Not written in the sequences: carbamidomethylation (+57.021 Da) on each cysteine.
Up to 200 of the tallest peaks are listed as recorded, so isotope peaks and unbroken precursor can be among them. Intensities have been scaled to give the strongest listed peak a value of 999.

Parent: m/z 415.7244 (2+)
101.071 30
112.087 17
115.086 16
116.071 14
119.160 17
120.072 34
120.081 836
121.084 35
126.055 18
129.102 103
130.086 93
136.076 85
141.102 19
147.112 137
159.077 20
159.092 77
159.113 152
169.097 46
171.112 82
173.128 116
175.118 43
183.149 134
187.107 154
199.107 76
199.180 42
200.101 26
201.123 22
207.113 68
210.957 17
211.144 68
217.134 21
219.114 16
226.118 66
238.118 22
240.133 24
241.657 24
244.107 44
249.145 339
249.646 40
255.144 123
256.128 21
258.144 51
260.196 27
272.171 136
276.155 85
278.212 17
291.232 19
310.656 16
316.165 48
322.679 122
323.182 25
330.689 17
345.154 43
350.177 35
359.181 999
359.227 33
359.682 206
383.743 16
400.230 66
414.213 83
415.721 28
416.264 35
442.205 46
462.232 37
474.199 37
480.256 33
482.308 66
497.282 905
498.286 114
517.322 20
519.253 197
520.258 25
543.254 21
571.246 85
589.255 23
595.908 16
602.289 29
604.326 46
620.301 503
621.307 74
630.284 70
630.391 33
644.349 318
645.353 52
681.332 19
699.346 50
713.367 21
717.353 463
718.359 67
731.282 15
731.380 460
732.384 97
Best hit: LPTGWEK - secure
Chemical formula: C39H59N9O11 | Theoretical neutral mass: 829.4334 Da | Error: +1.0 ppm | Share of listed intensity explained: 40% | Cleavages seen: 6 of 6 | Source protein: transketolase (AXG93_3340s1130, A0A176VV86) | Position in protein: 549-555 | Species: Marchantia polymorpha | Precursor neutral mass: 829.434 Da | Order taken from the database: none
Peak annotations: y1 +K at 147.112; y2 +E at 276.155; y3 +W at 462.232; y4 +G at 519.253; y5 +T at 620.301; y5++ at 310.656; y6 +P at 717.353; y6++ at 359.181; b2 +LP at 211.144; y1-H2O at 129.102; y1-NH3 at 130.086; y2-H2O at 258.144; y5-H2O at 602.289; y6-H2O at 699.346; y6-H2O++ at 350.177; a2 at 183.149; p++ at 415.721; internal-PTG-H2O at 238.118; internal-PTG at 256.128; internal-TGW at 345.154; internal-PTGW at 442.205; internal-TGWE at 474.199; internal-PTGWE at 571.246; imm(W) at 159.092; y6++ M+1 at 359.682; y4 M+1 at 520.258; y5 M+1 at 621.307; y6 M+1 at 718.359

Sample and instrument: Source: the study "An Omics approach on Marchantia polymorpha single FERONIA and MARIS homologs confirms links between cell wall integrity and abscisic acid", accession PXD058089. Taxon: Marchantia polymorpha. The digesting enzyme was trypsin. The mass spectrometer used was Q Exactive Plus, with HCD as the fragmentation method.